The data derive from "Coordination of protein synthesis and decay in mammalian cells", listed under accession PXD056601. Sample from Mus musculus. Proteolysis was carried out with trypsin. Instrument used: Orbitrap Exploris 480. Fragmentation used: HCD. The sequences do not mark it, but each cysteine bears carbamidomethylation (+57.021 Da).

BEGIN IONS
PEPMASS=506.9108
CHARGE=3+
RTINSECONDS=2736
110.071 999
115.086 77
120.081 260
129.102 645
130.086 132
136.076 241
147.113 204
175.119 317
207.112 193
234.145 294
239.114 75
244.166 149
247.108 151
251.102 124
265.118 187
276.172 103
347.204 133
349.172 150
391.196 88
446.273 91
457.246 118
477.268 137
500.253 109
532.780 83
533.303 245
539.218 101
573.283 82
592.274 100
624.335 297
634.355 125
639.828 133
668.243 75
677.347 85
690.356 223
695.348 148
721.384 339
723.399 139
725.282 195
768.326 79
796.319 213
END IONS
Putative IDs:
  GAHGSEEGAVFKDSK - 99%
Chemical formula: C64H99N19O24 | Calculated mass: 1517.7110 Da | Explained intensity: 54% | Bond coverage: 8 of 14
Identified fragments: imm. H = 110.07, imm. F = 120.08, y_1-H2O = 129.10, y_1-NH3 = 130.09, y_1 = 147.11, y_2 = 234.15, int FK = 276.17, y_3 = 349.17, int FKD = 391.20, int AVFK = 446.27, y_4 = 477.27, b_6 = 539.22, y_5 = 624.34, y_6 = 723.40, b_8 = 725.28, a_9 = 768.33, b_9 = 796.32